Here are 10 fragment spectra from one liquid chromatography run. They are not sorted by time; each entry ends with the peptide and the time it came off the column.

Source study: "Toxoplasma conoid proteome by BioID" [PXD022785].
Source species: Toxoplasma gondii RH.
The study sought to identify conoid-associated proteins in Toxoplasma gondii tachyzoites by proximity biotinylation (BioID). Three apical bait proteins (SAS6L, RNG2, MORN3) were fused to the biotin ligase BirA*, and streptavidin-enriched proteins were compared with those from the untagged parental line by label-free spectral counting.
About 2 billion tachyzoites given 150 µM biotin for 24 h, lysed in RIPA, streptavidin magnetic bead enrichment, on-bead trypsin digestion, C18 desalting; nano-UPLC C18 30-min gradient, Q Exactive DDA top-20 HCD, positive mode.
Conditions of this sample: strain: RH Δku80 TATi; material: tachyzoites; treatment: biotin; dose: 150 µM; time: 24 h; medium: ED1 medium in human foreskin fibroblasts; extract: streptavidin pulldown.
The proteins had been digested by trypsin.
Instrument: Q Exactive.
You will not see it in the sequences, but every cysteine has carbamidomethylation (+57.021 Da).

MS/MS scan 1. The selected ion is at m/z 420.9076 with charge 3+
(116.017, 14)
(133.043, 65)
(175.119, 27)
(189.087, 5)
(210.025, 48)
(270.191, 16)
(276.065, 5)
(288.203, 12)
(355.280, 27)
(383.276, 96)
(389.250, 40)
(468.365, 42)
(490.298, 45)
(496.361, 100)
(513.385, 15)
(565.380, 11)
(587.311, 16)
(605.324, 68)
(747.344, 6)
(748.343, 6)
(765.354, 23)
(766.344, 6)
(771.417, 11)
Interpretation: RLLLCDTTLR
Estimated probability: 0.99
Peaks accounted for: 133.043 Imm-C(cam); 175.119 y1; 270.191 b2; 276.065 int(CD); 288.203 y2; 355.280 a3; 383.276 b3; 389.250 y3; 468.365 a4; 490.298 y4; 496.361 b4; 587.311 y5-H2O; 605.324 y5; 747.344 y6-H2O; 765.354 y6; 771.417 b6
RT (min): 28.8

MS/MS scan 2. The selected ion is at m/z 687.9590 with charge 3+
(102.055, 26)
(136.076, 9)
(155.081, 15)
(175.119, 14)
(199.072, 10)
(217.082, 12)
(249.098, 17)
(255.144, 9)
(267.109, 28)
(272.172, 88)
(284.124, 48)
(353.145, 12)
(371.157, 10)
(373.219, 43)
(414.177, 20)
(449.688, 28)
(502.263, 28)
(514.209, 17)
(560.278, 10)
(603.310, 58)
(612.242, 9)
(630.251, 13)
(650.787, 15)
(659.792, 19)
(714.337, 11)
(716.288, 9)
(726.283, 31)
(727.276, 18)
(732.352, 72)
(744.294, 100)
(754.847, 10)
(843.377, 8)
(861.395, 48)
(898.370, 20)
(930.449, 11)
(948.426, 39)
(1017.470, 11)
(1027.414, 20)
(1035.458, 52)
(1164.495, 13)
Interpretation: EHFSENPGESSEETETPR
Estimated probability: 0.99
Peaks accounted for: 102.055 a1; 155.081 int(PG); 175.119 y1; 199.072 int(SE-H2O); 217.082 int(SE); 249.098 b2-H2O; 255.144 y2-NH3; 267.109 b2; 272.172 y2; 284.124 int(PGE); 371.157 int(PGES); 373.219 y3; 414.177 b3; 449.688 b8++; 502.263 y4; 514.209 b9++; 603.310 y5; 612.242 b5-H2O; 630.251 b5; 650.787 y12-H2O++; 659.792 y12++; 714.337 y6-H2O; 726.283 b6-H2O; 732.352 y6; 744.294 b6; 843.377 y7-H2O; 861.395 y7; 898.370 b8; 948.426 y8; 1027.414 b9; 1035.458 y9; 1164.495 y10
RT (min): 23.1

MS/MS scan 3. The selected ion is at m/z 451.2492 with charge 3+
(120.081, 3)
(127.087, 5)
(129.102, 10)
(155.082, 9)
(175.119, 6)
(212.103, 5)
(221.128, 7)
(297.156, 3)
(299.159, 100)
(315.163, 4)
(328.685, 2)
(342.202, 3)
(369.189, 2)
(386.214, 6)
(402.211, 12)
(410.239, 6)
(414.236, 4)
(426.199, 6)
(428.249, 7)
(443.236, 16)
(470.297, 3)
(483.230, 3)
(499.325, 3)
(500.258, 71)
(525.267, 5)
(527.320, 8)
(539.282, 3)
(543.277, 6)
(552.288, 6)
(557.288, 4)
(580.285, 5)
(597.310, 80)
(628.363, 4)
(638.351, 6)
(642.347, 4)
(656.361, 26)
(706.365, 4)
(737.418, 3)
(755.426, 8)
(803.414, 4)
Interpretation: ADKIVEVPGGPNR
Estimated probability: 0.99
Peaks accounted for: 127.087 int(PG-CO); 155.082 int(PG); 175.119 y1; 212.103 int(PN); 297.156 b3-H2O; 299.159 y6++; 315.163 b3; 328.685 b6++; 342.202 int(IVE); 369.189 y3-NH3; 386.214 y3; 410.239 b4-H2O; 428.249 b4; 443.236 y4; 470.297 int(KIVE); 483.230 y5-NH3; 499.325 a5; 500.258 y5; 527.320 b5; 580.285 y6-NH3; 597.310 y6; 628.363 a6; 638.351 b6-H2O; 656.361 b6; 737.418 b7-H2O; 755.426 b7
RT (min): 24.6

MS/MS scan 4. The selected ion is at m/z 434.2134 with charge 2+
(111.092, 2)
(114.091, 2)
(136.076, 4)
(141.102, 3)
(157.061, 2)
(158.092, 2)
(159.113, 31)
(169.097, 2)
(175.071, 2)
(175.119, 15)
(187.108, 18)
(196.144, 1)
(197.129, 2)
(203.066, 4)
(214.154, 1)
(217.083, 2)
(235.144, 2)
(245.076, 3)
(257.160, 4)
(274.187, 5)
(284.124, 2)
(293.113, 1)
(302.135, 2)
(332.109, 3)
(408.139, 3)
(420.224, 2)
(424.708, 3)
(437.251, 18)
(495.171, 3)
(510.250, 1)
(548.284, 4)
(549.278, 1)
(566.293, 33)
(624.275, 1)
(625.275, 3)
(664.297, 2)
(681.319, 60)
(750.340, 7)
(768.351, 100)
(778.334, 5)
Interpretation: VSDEYVR
Estimated probability: 0.99
Peaks accounted for: 136.076 Imm-Y; 158.092 y1-NH3; 159.113 a2; 169.097 b2-H2O; 175.071 int(SD-CO); 175.119 y1; 187.108 b2; 203.066 int(SD); 217.083 int(DE-CO); 245.076 int(DE); 257.160 y2-NH3; 274.187 y2; 284.124 b3-H2O; 293.113 int(EY); 302.135 b3; 332.109 int(SDE); 408.139 int(DEY); 420.224 y3-NH3; 437.251 y3; 495.171 int(SDEY); 548.284 y4-H2O; 566.293 y4; 664.297 y5-NH3; 681.319 y5; 750.340 y6-H2O; 768.351 y6
RT (min): 22.1

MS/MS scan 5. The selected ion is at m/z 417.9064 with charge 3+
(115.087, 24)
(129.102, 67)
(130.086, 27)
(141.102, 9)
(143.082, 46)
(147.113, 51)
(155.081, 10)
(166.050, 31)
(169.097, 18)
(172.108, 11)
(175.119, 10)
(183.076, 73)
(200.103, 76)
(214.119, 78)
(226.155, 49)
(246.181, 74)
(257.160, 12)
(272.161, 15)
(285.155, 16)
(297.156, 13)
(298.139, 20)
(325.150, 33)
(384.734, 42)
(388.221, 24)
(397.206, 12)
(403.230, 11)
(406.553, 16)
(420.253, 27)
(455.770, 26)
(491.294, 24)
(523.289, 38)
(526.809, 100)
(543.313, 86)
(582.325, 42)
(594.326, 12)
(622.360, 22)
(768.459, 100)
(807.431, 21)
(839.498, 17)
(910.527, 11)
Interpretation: AQAAAAPKPAEVK
Estimated probability: 0.99
Peaks accounted for: 115.087 int(AA-CO); 129.102 y1-H2O; 130.086 y1-NH3; 141.102 int(AP-CO); 143.082 int(AA); 147.113 y1; 169.097 int(AP); 172.108 a2; 183.076 b2-NH3; 200.103 b2; 214.119 int(AAA); 226.155 int(PK); 246.181 y2; 272.161 y5++; 285.155 int(AAAA); 298.139 int(PAE); 325.150 b4-NH3; 384.734 y7++; 397.206 int(PAEV); 420.253 y8++; 455.770 y9++; 491.294 y10++; 523.289 int(PKPAE); 526.809 y11++; 543.313 y5; 582.325 y12-NH3++; 622.360 int(PKPAEV); 768.459 y7; 839.498 y8; 910.527 y9
RT (min): 19.7

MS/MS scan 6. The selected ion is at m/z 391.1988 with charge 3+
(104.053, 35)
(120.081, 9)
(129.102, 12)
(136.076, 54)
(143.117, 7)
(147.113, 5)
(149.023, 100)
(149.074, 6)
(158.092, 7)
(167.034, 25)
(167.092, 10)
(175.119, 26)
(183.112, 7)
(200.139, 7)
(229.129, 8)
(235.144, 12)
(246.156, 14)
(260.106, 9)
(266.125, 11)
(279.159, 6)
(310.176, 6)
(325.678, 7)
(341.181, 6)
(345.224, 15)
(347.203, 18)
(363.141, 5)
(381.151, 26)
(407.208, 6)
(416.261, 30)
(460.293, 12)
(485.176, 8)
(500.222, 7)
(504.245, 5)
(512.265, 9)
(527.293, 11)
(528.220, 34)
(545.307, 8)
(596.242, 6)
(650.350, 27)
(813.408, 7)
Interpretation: MQVYPDKYK
Estimated probability: 0.99
Peaks accounted for: 104.053 Imm-M; 129.102 y1-H2O; 136.076 Imm-Y; 147.113 y1; 260.106 b2; 310.176 y2; 325.678 y5++; 341.181 int(PDK); 407.208 y6++; 504.245 int(YPDK); 512.265 y8-NH3++; 650.350 y5; 813.408 y6
RT (min): 23.6

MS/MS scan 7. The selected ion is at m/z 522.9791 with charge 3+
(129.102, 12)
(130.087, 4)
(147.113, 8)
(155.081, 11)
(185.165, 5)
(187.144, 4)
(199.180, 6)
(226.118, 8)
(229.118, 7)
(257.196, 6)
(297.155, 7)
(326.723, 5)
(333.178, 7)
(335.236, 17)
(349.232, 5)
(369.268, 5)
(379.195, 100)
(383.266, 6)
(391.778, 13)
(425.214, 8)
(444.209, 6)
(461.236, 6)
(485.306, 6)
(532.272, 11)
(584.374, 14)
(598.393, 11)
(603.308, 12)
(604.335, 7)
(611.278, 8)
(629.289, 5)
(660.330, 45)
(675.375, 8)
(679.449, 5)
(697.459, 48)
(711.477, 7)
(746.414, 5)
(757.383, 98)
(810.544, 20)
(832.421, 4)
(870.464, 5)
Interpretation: KKVEVLLPGAAQGEK
Estimated probability: 0.99
Peaks accounted for: 129.102 b2++; 130.087 y1-NH3; 147.113 y1; 155.081 int(PG); 226.118 int(PGA); 229.118 int(VE); 257.196 b2; 297.155 int(PGAA); 333.178 y3; 349.232 b6++; 379.195 y8++; 425.214 int(PGAAQ); 444.209 y4-NH3; 461.236 y4; 485.306 b4; 532.272 y5; 584.374 b5; 603.308 y6; 660.330 y7; 679.449 b6-H2O; 697.459 b6; 757.383 y8; 810.544 b7; 870.464 y9
RT (min): 24.0

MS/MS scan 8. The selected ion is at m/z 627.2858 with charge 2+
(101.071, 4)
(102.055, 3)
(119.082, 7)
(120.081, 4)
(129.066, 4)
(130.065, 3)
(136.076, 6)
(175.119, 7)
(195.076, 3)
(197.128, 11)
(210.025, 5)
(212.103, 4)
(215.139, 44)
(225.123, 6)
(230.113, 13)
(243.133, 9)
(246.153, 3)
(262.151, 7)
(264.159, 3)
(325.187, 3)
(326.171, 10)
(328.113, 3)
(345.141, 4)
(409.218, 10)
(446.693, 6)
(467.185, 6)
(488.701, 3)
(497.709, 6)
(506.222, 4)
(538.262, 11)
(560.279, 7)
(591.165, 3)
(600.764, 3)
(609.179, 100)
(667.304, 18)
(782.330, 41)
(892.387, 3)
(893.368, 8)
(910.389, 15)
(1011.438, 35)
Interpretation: EITQDEEFSR
Estimated probability: 0.99
Peaks accounted for: 101.071 Imm-Q; 102.055 a1; 120.081 Imm-F; 175.119 y1; 212.103 int(TQ-H2O); 215.139 a2; 225.123 b2-H2O; 230.113 int(TQ); 243.133 b2; 262.151 y2; 326.171 b3-H2O; 345.141 int(TQD); 409.218 y3; 446.693 y7-H2O++; 497.709 y8-NH3++; 506.222 y8++; 538.262 y4; 667.304 y5; 782.330 y6; 892.387 y7-H2O; 893.368 y7-NH3; 910.389 y7; 1011.438 y8
RT (min): 26.1

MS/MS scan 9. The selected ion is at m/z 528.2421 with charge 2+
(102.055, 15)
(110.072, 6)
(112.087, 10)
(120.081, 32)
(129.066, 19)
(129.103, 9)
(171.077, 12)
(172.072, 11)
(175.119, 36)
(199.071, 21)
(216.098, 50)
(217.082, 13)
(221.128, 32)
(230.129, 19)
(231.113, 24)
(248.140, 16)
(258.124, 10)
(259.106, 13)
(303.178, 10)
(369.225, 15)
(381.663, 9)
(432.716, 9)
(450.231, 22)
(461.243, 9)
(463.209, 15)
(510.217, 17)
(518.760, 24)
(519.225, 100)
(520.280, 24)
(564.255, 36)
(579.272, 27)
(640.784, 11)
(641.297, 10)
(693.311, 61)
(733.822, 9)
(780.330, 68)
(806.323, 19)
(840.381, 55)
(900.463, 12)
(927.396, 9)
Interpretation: TNFNETSSR
Estimated probability: 0.99
Peaks accounted for: 102.055 Imm-E; 112.087 Imm-R-NH3; 120.081 Imm-F; 175.119 y1; 199.071 b2-NH3; 216.098 b2; 450.231 y4; 579.272 y5; 693.311 y6; 840.381 y7
RT (min): 20.4

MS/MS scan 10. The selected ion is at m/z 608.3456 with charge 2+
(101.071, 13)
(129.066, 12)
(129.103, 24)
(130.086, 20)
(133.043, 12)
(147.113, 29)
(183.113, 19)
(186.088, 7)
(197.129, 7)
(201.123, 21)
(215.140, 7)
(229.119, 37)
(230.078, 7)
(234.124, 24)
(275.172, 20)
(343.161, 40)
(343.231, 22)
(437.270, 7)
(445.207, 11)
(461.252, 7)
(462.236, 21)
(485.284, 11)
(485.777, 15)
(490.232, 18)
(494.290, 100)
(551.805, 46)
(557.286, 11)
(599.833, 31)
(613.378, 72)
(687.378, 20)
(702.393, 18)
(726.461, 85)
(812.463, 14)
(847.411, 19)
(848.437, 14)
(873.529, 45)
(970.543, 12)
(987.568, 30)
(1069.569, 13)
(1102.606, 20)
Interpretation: LDNFINRPVK
Estimated probability: 0.99
Peaks accounted for: 129.103 y1-H2O; 130.086 y1-NH3; 147.113 y1; 197.129 int(PV); 201.123 a2; 229.119 b2; 230.078 int(DN); 343.161 b3; 343.231 y3; 437.270 y7++; 462.236 a4; 485.777 y8-NH3++; 490.232 b4; 494.290 y8++; 551.805 y9++; 599.833 precursor-NH3++; 613.378 y5; 726.461 y6; 873.529 y7; 970.543 y8-NH3; 987.568 y8; 1069.569 b9; 1102.606 y9
RT (min): 25.9